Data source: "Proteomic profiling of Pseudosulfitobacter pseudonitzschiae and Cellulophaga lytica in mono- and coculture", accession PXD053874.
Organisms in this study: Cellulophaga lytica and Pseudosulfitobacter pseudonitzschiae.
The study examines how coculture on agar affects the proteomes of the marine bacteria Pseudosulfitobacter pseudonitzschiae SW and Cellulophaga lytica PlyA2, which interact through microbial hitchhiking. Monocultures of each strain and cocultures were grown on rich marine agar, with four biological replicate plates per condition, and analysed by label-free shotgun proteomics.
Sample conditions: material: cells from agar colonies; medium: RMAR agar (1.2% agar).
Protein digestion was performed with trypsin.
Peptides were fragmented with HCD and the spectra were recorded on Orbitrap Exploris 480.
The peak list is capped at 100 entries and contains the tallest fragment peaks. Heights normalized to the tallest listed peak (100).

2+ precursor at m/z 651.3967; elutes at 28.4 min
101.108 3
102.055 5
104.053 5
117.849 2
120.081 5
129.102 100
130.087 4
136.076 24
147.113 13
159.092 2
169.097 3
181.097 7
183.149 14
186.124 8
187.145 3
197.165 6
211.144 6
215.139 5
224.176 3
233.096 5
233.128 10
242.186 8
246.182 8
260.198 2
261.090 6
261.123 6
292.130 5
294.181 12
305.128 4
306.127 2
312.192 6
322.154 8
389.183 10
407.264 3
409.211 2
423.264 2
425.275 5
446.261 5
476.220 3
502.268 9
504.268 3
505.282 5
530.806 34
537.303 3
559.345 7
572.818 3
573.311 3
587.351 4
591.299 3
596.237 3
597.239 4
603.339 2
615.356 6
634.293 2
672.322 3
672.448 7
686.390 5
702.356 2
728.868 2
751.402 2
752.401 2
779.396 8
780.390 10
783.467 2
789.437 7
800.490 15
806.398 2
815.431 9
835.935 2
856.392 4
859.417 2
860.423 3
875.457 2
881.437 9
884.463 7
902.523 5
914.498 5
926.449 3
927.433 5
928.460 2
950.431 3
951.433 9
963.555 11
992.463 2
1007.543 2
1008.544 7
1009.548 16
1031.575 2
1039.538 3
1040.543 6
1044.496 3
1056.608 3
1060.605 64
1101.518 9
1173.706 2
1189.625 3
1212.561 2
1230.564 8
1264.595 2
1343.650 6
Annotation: 147.113 = y1, 246.182 = y2, 446.261 = y4, 559.345 = y5, 800.490 = y7, 963.555 = y8, 1060.605 = y9, 530.806 = y9²⁺, 587.351 = y10²⁺, 242.186 = b2, 1056.608 = b9, 129.102 = y1-H2O, 130.087 = y1-NH3, 783.467 = y7-NH3, 224.176 = b2-H2O, 101.108 = a1, 389.183 = internal PYQ, 502.268 = internal IPYQ, 615.356 = internal PYQII, 686.390 = internal PYQIIA, 102.055 = imm. E, 136.076 = imm. Y
Potential peptides:
#1 KIPYQIIAEVK: 99%
Modifications: none | Elemental formula: C62H104N14O16 | Theoretical neutral mass: 1300.7755 Da | Precursor mass error: +2.6 ppm | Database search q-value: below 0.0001 | Measured neutral mass: 1300.779 Da
Apparently also in the isolation window: GKPITILEGYTGADKDFK, charge 3, m/z 651.69; its peaks: 186.124 = b2, 294.181 = y2, 409.211 = y3, 537.303 = y4, 780.390 = y7, 881.437 = y8, 1044.496 = y9, 1101.518 = y10, 1230.564 = y11, 1343.650 = y12